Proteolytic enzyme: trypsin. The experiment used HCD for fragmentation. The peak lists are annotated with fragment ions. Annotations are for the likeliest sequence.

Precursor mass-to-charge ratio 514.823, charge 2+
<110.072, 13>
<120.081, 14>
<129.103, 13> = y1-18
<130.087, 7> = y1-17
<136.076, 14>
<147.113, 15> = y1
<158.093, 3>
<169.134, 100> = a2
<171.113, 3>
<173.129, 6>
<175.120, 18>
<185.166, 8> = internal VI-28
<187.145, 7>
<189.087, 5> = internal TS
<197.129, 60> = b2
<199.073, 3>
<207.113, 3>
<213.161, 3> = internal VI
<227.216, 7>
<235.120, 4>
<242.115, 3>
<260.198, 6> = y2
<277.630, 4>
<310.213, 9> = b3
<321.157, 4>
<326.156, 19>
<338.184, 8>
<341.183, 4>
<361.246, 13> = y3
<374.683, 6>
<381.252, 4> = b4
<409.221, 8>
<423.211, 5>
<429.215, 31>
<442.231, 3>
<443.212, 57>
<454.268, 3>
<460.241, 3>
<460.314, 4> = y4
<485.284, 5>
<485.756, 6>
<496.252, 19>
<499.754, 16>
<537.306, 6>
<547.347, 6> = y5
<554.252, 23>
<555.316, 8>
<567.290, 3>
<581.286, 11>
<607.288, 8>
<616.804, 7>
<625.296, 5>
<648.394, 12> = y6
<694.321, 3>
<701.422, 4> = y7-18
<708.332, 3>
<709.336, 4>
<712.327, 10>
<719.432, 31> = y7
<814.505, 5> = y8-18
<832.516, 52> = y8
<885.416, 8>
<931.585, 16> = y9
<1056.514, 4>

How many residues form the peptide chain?
10 residues.

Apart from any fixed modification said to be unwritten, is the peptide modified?
No.

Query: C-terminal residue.
Lysine, i.e. K.

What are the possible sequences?
PVIATSVTIK (99%)